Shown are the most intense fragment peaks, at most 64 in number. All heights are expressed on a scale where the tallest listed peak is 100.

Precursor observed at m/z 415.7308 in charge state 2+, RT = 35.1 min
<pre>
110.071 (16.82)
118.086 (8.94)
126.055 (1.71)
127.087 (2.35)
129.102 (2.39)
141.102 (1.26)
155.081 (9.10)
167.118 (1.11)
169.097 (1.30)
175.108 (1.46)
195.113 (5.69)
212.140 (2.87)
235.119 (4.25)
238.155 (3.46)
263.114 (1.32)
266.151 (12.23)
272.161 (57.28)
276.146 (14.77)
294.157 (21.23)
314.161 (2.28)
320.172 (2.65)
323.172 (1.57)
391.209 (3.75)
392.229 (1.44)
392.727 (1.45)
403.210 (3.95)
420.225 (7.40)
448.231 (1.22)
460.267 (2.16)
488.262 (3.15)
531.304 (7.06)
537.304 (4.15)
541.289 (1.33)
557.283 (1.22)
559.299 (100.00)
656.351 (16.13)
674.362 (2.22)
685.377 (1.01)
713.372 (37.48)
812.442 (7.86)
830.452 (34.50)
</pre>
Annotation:
118.086	y1
175.108	y2
272.161	y3
537.304	y6
674.362	y7
294.157	b3
391.209	b4
488.262	b5
559.299	b6
656.351	b7
713.372	b8
276.146	b3-H2O
541.289	b6-H2O
129.102	a2
460.267	a5
531.304	a6
685.377	a8
830.452	precursor
127.087	PG-CO internal
141.102	PA-CO internal
155.081	PG internal
167.118	PP-CO internal
169.097	PA internal
195.113	PP internal
235.119	HP internal
266.151	PPA internal
323.172	PAPG internal
403.210	HPPA internal
420.225	PPAPG internal
110.071	H immonium
Possible peptides:
- GVHPPAPGV (very high, 99%)
Modifications: none
Error: +2.9 ppm
Explained intensity: 93%
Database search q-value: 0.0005
From protein: Splicing factor 3A subunit 2 (SF3A2, Q15428)
Organism: Homo sapiens

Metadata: Sampled organism(s): Homo sapiens. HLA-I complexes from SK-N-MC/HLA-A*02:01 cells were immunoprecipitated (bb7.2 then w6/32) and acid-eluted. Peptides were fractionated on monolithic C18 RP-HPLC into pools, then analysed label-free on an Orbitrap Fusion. The spectra come from peptides that were not subjected to protease digestion. Mass spectrometer used: Orbitrap Fusion.